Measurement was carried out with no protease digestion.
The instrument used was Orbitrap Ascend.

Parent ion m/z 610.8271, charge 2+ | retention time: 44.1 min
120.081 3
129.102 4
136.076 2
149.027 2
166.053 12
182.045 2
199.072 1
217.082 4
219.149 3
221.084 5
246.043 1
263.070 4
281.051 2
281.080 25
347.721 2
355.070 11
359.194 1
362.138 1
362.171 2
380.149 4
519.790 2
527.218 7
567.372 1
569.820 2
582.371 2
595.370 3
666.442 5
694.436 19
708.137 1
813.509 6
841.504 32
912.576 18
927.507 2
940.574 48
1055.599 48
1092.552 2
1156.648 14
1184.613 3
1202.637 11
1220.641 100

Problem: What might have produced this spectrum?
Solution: KPRNVVFVDM(+15.99), 99%

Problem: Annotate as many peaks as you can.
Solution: Imm-F at 120.081 | y1 at 166.053 | y2-CH4SO at 217.082 | y2-H2O at 263.070 | y2 at 281.080 | b6²⁺ at 347.721 | y3-H2O at 362.138 | internal FVD at 362.171 | y3 at 380.149 | b9-NH3²⁺ at 519.790 | y4 at 527.218 | a5 at 567.372 | b5 at 595.370 | a6 at 666.442 | b6 at 694.436 | a7 at 813.509 | b7 at 841.504 | a8 at 912.576 | b8 at 940.574 | b9 at 1055.599 | y9 at 1092.552 | parent at 1220.641

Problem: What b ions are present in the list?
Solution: b5, b6, b7, b8 and b9.

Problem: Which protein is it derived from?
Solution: Heat shock 70 kDa protein 4 (HSPA4, P34932), residues 194 to 203.